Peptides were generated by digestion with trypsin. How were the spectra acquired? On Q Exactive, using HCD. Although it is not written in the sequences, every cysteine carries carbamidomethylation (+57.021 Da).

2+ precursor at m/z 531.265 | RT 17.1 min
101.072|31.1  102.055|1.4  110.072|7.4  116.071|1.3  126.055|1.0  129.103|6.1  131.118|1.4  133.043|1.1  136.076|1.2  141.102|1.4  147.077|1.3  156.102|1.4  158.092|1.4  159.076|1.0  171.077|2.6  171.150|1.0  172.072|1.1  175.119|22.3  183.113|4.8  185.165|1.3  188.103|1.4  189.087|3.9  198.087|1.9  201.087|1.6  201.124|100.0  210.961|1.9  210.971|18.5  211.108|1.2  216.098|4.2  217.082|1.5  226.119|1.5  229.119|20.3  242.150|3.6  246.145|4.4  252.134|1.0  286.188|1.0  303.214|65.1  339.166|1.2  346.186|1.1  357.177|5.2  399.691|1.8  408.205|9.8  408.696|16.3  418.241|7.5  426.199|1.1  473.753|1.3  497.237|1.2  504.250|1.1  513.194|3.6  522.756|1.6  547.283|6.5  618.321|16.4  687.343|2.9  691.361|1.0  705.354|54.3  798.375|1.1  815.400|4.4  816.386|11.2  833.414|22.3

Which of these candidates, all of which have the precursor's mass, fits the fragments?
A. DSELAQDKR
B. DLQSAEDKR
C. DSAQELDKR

B, which is DLQSAEDKR. Count of matched b and y ions: 4 for A, 10 for B and 4 for C.

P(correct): 0.99
Fragment assignments: [(175.119, "y_1"), (303.214, "y_2"), (418.241, "y_3"), (547.283, "y_4"), (618.321, "y_5"), (705.354, "y_6"), (833.414, "y_7"), (473.753, "y_8++"), (229.119, "b_2"), (357.177, "b_3"), (158.092, "y_1-NH3"), (286.188, "y_2-NH3"), (687.343, "y_6-H2O"), (815.400, "y_7-H2O"), (816.386, "y_7-NH3"), (408.205, "y_7-H2O++"), (408.696, "y_7-NH3++"), (211.108, "b_2-H2O"), (339.166, "b_3-H2O"), (426.199, "b_4-H2O"), (497.237, "b_5-H2O"), (201.124, "a_2"), (522.756, "precursor-NH3++"), (159.076, "internal SA"), (188.103, "internal QS-CO"), (198.087, "internal QS-H2O"), (201.087, "internal AE"), (216.098, "internal QS"), (242.150, "internal LQ"), (101.072, "Q immonium"), (102.055, "E immonium")]